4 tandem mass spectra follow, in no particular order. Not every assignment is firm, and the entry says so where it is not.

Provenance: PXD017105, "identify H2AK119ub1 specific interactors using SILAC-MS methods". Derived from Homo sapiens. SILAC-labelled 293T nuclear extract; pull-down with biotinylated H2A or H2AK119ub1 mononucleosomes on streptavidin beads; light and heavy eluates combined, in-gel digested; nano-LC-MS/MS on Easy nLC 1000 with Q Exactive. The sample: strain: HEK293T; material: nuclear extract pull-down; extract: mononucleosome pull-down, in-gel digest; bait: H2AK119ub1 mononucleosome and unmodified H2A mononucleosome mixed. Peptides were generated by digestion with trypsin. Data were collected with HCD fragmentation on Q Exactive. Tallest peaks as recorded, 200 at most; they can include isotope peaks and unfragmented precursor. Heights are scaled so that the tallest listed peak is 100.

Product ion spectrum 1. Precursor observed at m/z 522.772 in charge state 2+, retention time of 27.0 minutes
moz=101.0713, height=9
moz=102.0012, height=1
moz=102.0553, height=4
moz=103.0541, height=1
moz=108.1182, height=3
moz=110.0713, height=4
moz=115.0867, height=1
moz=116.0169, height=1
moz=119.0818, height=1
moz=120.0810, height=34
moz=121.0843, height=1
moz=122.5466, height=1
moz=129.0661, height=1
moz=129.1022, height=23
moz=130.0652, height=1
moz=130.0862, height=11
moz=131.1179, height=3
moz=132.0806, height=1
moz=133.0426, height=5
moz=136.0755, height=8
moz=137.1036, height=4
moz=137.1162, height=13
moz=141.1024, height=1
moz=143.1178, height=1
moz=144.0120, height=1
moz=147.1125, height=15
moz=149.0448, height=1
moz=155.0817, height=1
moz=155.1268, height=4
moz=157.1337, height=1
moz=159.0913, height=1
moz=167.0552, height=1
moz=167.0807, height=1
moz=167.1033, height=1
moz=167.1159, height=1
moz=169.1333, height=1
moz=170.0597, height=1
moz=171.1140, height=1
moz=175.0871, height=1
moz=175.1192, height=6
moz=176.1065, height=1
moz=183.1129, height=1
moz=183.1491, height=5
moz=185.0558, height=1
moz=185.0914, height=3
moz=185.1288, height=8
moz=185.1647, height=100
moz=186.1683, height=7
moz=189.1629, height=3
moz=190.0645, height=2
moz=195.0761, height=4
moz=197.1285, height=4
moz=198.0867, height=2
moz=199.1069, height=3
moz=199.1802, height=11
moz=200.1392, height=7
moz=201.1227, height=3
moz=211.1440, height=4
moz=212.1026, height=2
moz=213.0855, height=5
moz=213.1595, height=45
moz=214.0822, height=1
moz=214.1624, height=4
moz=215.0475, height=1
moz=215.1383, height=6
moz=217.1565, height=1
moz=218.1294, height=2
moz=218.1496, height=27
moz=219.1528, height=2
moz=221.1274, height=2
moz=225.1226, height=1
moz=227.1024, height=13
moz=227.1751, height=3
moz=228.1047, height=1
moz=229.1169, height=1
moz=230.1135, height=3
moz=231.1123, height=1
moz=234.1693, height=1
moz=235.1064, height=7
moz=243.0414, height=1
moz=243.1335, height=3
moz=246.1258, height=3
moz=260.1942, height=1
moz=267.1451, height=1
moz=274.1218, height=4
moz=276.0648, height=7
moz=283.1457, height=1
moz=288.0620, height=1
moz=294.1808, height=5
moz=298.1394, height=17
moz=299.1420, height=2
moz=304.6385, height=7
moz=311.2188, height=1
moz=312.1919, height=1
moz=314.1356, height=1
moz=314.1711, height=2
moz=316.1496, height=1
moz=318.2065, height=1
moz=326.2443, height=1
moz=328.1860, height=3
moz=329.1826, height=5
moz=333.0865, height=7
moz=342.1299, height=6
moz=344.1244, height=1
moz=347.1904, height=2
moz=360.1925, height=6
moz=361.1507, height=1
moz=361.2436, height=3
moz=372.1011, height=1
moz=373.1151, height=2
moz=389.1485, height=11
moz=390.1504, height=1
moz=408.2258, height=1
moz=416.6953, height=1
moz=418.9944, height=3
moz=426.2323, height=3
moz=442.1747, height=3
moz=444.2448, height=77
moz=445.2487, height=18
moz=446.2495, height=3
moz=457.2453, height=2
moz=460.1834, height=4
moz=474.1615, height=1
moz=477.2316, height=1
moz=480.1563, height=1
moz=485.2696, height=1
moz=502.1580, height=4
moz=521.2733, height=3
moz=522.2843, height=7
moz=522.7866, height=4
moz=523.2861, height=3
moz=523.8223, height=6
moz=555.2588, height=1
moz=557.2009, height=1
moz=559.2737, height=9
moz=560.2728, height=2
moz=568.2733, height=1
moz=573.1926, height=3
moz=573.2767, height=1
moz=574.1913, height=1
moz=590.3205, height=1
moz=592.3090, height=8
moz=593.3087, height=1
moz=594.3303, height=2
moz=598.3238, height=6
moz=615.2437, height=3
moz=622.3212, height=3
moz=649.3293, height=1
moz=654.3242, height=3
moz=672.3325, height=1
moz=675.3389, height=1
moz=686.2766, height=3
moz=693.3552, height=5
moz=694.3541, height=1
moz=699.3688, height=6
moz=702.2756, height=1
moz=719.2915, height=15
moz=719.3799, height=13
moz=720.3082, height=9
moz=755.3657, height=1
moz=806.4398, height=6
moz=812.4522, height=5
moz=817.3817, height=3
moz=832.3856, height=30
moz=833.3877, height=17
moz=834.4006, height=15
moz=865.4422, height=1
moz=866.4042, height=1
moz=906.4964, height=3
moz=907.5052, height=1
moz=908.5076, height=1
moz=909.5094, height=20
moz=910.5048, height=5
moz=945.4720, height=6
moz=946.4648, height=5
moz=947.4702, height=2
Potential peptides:
- VLLC(cam)DPEAK, 99%
Modifications: carbamidomethylation on C4
Elemental formula: C45H77N11O15S
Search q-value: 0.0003
Peak identities: 185.1647 a2, 444.2448 y4, 213.1595 b2, 832.3856 y7, 218.1496 y2, 129.1022 y1-H2O, 445.2487 y4 13C, 298.1394 internal-PEA, 833.3877 y7 13C, 147.1125 y1, 227.1024 internal-PE, 199.1802 internal-LL-CO, 389.1485 internal-LC(cam)D, 130.0862 y1-NH3, 559.2737 y5, 186.1683 a2 13C, 276.0648 internal-C(cam)D, 200.1392 y2-H2O, 945.4720 y8, 342.1299 internal-DPE, 133.0426 imm(C(cam)), 213.0855 internal-DP, 329.1826 y3-H2O, 274.1218 internal-LC(cam), 102.0553 imm(E), 502.1580 internal-C(cam)DPE, 214.1624 b2 13C, 227.1751 internal-LL, 199.1069 internal-PE-CO, 426.2323 y4-H2O, 446.2495 y4 13C2, 246.1258 internal-LC(cam)-CO, 185.0914 internal-DP-CO, 201.1227 y2-NH3, 299.1420 internal-PEA 13C, 560.2728 y5 13C, 219.1528 y2 13C, 373.1151 internal-C(cam)DP, 347.1904 y3, 390.1504 internal-LC(cam)D 13C, 326.2443 b3, 702.2756 y6-NH3, 228.1047 internal-PE 13C, 416.6953 y7++

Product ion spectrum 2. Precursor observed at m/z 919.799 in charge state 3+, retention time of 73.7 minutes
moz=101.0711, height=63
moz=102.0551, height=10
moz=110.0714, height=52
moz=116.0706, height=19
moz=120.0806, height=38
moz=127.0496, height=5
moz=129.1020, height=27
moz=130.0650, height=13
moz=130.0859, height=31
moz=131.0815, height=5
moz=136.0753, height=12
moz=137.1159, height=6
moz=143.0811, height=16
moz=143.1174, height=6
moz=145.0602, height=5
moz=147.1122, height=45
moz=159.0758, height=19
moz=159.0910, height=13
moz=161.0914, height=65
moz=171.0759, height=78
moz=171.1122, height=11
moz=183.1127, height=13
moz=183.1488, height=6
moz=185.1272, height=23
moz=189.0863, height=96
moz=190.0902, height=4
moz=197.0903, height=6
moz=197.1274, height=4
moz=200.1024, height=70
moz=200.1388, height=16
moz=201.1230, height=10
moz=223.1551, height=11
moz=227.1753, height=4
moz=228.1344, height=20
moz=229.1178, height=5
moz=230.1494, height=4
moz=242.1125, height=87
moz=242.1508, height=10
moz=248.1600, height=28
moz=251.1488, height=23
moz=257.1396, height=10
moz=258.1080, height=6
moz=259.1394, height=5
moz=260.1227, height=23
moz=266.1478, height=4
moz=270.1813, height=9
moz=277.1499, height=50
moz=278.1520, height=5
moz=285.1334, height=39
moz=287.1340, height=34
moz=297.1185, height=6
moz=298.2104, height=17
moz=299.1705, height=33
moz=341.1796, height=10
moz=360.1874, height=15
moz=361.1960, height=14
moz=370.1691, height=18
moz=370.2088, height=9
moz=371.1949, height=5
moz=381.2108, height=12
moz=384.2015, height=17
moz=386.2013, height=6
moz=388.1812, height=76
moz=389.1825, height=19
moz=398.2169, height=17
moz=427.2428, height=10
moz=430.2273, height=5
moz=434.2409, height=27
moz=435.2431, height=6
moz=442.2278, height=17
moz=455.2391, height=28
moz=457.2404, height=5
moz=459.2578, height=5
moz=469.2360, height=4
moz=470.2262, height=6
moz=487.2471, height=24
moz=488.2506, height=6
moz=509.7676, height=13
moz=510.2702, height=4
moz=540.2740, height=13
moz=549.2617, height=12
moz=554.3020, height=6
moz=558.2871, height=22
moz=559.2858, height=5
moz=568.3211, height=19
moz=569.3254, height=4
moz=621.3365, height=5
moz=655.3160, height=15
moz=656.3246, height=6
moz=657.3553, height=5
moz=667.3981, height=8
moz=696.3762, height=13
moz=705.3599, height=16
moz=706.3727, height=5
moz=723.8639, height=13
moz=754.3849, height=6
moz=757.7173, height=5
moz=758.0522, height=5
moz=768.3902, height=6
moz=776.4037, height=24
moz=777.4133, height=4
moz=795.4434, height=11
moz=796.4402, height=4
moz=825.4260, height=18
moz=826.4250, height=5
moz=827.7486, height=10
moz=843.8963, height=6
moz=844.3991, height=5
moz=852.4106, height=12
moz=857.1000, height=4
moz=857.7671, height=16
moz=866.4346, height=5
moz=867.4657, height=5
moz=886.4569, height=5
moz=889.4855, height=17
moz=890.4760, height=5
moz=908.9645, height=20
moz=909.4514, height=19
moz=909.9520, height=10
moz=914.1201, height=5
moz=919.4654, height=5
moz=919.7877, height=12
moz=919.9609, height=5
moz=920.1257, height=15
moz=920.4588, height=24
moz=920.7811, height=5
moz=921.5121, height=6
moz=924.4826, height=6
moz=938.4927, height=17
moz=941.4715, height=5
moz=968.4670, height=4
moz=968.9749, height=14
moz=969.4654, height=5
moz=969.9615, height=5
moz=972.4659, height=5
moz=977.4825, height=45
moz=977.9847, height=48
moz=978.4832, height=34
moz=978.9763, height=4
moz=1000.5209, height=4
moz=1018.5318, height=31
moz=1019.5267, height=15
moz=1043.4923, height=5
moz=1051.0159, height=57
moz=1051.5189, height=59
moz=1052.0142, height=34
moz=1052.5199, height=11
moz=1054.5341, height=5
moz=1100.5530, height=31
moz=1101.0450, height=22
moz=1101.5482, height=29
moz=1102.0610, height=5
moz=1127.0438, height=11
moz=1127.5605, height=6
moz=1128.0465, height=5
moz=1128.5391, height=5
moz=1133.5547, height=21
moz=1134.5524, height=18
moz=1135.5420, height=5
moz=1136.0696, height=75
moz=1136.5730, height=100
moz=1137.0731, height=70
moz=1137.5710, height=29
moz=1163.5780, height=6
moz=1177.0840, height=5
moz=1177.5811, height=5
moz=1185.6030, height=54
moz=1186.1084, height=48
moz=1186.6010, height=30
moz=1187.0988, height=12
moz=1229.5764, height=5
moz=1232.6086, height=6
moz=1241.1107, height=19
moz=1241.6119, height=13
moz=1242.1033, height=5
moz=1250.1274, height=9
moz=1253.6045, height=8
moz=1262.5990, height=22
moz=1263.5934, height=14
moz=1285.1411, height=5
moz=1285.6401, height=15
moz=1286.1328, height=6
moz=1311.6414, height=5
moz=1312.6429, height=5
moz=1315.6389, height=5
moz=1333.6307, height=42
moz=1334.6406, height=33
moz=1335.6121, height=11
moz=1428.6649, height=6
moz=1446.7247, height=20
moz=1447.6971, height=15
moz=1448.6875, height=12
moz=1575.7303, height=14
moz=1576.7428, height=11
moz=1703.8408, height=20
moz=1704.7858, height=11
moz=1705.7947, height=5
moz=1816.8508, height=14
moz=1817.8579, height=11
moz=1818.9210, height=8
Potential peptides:
- TSAQVAVFHLQEIAEDELARDWTK, 99%
Modifications: none
Elemental formula: C122H189N33O40
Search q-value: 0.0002
Peak identities: 1136.5730 y19++ 13C, 189.0863 b2, 242.1125 b3-H2O, 171.0759 b2-H2O, 388.1812 b4, 1136.0696 y19++, 1137.0731 y19++ 13C2, 200.1024 internal-AQ, 161.0914 a2, 101.0711 imm(Q), 1051.5189 y17++ 13C, 1051.0159 y17++, 1185.6030 y20++, 110.0714 imm(H), 977.9847 y16++ 13C, 1186.1084 y20++ 13C, 147.1122 y1, 977.4825 y16++, 1333.6307 y11, 285.1334 internal-FH, 120.0806 imm(F), 1052.0142 y17++ 13C2, 978.4832 y16++ 13C2, 287.1340 internal-SAQ, 1334.6406 y11 13C, 299.1705 internal-AQV, 1018.5318 y8, 1100.5530 y18++, 130.0859 y1-NH3, 1186.6010 y20++ 13C2, 1137.5710 y19++ 13C3, 1101.5482 y18++ 13C2, 455.2391 internal-AVFH, 248.1600 y2, 434.2409 y3, 129.1020 y1-H2O, 487.2471 b5, 776.4037 y6, 251.1488 internal-HL, 260.1227 b3, 185.1272 internal-IA, 1262.5990 y10, 1101.0450 y18++ 13C, 558.2871 b6, 1133.5547 y9, 908.9645 y15++, 228.1344 internal-QV, 1446.7247 y12, 116.0706 y2-NH3++, 389.1825 b4 13C, 159.0758 internal-SA, 1241.1107 y21-NH3++, 1134.5524 y9 13C, 370.1691 b4-H2O, 442.2278 internal-QEIA, 384.2015 internal-VFH, 398.2169 internal-FHL, 889.4855 y7, 705.3599 y5, 200.1388 internal-QV-CO, 1019.5267 y8 13C, 360.1874 a4, 968.9749 y16-NH3++, 1263.5934 y10 13C, 1241.6119 y21-NH3++ 13C, 540.2740 b6-H2O, 509.7676 y8++, 159.0910 imm(W), 723.8639 y12++, 1187.0988 y20++ 13C3, 549.2617 y4, 852.4106 y14++, 223.1551 internal-HL-CO, 1052.5199 y17++ 13C3, 171.1122 internal-VA, 242.1508 internal-LQ, 102.0551 imm(E), 257.1396 internal-FH-CO, 370.2088 internal-AQVA, 270.1813 internal-VAV, 435.2431 y3 13C, 386.2013 internal-SAQV, 470.2262 b5-NH3, 843.8963 y14-NH3++, 1127.5605 y19-NH3++, 488.2506 b5 13C, 143.1174 internal-VA-CO, 258.1080 internal-QE, 459.2578 a5, 1177.5811 y20-NH3++ 13C, 941.4715 b9, 1177.0840 y20-NH3++, 1242.1033 y21-NH3++ 13C2, 844.3991 y14-NH3++ 13C, 1285.1411 y22++, 657.3553 b7, 914.1201 precursor-NH3+++, 559.2858 b6 13C, 131.0815 internal-SA-CO, 777.4133 y6 13C, 968.4670 y16-H2O++, 469.2360 b5-H2O, 190.0902 b2 13C, 857.1000 y22+++, 230.1494 y2-H2O, 978.9763 y16++ 13C3, 510.2702 y8++ 13C, 1000.5209 y8-H2O

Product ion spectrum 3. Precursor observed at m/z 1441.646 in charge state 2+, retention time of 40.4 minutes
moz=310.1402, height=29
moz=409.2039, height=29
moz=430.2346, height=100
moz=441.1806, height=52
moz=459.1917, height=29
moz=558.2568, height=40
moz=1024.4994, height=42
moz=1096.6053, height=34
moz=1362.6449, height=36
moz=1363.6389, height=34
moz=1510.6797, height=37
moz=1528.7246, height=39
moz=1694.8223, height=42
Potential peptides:
- MPETVPQEEM(ox)PGPPLNSESGEEAPTGR, 60%
- something unlisted, 40%
Peak identities: 430.2346 y4, 441.1806 b4-H2O, 1694.8223 y17, 558.2568 b5, 459.1917 b4

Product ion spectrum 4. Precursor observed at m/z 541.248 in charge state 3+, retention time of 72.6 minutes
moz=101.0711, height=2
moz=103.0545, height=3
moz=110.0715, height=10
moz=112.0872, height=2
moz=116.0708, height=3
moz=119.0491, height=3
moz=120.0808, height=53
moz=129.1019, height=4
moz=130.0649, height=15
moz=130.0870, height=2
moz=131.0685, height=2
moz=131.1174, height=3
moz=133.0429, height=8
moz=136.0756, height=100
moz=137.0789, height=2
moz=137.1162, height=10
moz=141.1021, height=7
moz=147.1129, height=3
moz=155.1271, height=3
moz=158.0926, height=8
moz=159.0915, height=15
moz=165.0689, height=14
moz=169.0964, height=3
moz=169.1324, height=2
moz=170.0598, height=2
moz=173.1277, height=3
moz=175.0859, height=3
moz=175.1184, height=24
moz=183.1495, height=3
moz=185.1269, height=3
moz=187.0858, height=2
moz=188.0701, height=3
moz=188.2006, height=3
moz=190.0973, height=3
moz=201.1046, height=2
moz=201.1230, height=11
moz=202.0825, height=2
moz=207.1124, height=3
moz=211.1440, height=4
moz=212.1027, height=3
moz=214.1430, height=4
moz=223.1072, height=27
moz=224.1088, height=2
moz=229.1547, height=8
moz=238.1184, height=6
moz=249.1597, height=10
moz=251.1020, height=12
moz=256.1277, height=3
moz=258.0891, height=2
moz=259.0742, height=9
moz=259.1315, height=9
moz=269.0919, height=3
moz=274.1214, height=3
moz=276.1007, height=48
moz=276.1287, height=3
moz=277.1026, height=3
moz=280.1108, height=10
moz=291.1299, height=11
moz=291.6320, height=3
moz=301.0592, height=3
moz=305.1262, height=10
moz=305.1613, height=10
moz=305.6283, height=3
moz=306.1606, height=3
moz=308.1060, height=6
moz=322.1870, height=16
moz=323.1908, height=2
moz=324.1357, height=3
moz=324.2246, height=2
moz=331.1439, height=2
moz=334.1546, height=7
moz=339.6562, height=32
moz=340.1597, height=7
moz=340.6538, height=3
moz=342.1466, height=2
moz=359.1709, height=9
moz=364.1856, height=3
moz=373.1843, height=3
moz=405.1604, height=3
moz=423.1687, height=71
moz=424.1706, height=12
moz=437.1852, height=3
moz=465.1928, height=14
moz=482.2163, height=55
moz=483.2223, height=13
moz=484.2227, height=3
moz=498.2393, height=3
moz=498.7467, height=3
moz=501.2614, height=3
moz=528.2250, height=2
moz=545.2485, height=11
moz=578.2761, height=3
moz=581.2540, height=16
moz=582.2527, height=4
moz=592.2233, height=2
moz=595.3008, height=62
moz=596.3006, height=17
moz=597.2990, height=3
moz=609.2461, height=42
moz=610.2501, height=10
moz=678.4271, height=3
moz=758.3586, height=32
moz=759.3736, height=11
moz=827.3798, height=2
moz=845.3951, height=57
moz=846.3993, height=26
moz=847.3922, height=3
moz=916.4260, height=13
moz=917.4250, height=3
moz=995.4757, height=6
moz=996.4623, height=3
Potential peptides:
- M(ox)QFWPASYLC(cam)FR, 99%
Modifications: oxidation on M1 and carbamidomethylation on C10
Elemental formula: C76H104N18O18S2
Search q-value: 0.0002
Peak identities: 136.0756 imm(Y), 423.1687 b3, 595.3008 y4, 845.3951 y6, 482.2163 y3, 120.0808 imm(F), 276.1007 b2, 609.2461 b4, 758.3586 y5, 223.1072 internal-SY-CO, 846.3993 y6 13C, 175.1184 y1, 596.3006 y4 13C, 581.2540 a4, 322.1870 y2, 159.0915 imm(W), 465.1928 y3-NH3, 916.4260 y7, 483.2223 y3 13C, 251.1020 internal-SY, 424.1706 b3 13C, 545.2485 b4-CH4SO, 280.1108 internal-C(cam)F-CO, 610.2501 b4 13C, 305.1613 y2-NH3, 359.1709 b3-CH4SO, 259.0742 b2-NH3, 133.0429 imm(C(cam)), 158.0926 y1-NH3, 334.1546 internal-FW, 141.1021 internal-PA-CO, 308.1060 internal-C(cam)F, 238.1184 internal-PAS-H2O, 995.4757 y8-H2O, 582.2527 a4 13C, 169.0964 internal-PA, 597.2990 y4 13C2, 498.2393 y8-H2O++, 996.4623 y8-NH3, 274.1214 internal-LC(cam), 437.1852 internal-YLC(cam), 277.1026 b2 13C, 212.1027 b2-CH4SO, 405.1604 b3-H2O, 256.1277 internal-PAS, 917.4250 y7 13C, 484.2227 y3 13C2, 364.1856 internal-SYL, 578.2761 y4-NH3, 306.1606 internal-FW-CO, 827.3798 y6-H2O, 258.0891 b2-H2O, 101.0711 imm(Q), 112.0872 imm(R-NH3), 137.0789 imm(Y) 13C, 224.1088 internal-SY-CO 13C, 592.2233 b4-NH3, 323.1908 y2 13C